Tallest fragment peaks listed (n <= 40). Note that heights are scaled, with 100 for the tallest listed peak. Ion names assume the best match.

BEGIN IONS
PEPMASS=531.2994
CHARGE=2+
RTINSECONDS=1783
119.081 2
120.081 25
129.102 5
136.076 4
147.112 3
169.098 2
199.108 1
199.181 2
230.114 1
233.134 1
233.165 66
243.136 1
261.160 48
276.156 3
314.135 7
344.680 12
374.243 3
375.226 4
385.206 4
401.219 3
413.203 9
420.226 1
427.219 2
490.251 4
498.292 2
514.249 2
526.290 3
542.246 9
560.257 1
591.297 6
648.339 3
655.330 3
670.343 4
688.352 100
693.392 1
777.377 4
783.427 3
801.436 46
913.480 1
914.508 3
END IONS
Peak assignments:
m/z 147.112: y1 +K
m/z 276.156: y2 +E
m/z 375.226: y3 +V
m/z 490.251: y4 +D
m/z 591.297: y5 +T
m/z 688.352: y6 +P
m/z 344.680: y6(2+)
m/z 801.436: y7 +I
m/z 401.219: y7(2+)
m/z 914.508: y8 +I
m/z 261.160: b2 +FI
m/z 374.243: b3 +I
m/z 129.102: y1-H2O
m/z 670.343: y6-H2O
m/z 783.427: y7-H2O
m/z 233.165: a2
m/z 199.108: int. PT
m/z 314.135: int. PTD
m/z 413.203: int. PTDV
m/z 427.219: int. IPTD
m/z 542.246: int. PTDVE
m/z 120.081: Imm-F
Candidates: {"FIIPTDVEK": "99%"}
Mods: none | Chemical formula: C50H80N10O15 | Calculated mass: 1060.5805 Da | Precursor mass error: +3.6 ppm | Explained intensity: 90% | Cleavages seen: 8 of 8 | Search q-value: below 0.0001 | From protein: DUF493 domain-containing protein (Celly_3176, F0REH8) | Taxon: Cellulophaga lytica | Order not fixed by the main ion series: none

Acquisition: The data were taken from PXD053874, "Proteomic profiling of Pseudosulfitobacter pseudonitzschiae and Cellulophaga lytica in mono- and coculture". The study's record names Cellulophaga lytica and Pseudosulfitobacter pseudonitzschiae. Enzyme used for proteolysis: trypsin. Recorded with HCD fragmentation (instrument: Orbitrap Exploris 480).